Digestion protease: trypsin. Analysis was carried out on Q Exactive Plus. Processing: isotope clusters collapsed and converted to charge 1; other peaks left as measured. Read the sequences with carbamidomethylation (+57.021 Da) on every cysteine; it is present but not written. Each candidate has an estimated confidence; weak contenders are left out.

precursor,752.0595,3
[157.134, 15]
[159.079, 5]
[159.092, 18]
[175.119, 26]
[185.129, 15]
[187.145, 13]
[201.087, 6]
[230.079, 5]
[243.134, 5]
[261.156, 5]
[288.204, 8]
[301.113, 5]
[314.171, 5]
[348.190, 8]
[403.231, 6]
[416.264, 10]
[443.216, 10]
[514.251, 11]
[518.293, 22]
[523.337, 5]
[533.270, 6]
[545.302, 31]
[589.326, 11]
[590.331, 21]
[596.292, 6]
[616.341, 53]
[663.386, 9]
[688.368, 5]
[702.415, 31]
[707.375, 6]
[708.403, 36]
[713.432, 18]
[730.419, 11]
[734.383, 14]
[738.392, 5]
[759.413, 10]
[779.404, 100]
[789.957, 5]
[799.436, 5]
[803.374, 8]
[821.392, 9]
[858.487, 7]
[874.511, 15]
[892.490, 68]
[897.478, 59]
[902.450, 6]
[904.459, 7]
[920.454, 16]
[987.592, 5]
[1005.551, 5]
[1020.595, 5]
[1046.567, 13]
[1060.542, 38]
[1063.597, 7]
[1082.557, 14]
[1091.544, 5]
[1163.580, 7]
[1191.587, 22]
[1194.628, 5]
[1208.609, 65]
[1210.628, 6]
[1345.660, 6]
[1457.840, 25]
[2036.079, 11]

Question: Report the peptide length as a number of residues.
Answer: The peptide is 19 residues long.

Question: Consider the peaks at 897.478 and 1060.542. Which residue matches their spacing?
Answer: Observed difference: 163.064. Matching residue: tyrosine (Y). Residue mass: 163.063.

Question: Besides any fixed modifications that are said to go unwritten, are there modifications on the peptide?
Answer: Yes, it bears carbamylation on K12.

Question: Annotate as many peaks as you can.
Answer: y1 (175.119), y2 (288.204), y3 (416.264), y4 (545.302), y5 (616.341), y6 (779.404), y7 (892.490), y8 (1063.597), y9 (1194.628), b5 (523.337), b9 (897.478), b10 (1060.542), b11 (1191.587), b11++ (596.292), b13++ (738.392), y8-NH3 (1046.567), b7-H2O (663.386), b12-NH3 (1345.660), internal-IA-CO (157.134), internal-IA (185.129), internal-AE (201.087), internal-LYA (348.190)

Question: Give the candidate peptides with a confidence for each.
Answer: RGPVIASTDYMK(+43.01)LYAEQIR (90%)

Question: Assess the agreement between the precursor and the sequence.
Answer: Referenced to the computed m/z of 752.0598, the error is -0.4 ppm.

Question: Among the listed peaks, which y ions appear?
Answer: y1, y2, y3, y4, y5, y6, y7, y8 and y9.

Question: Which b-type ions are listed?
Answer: b5, b9, b10, b11 and b13.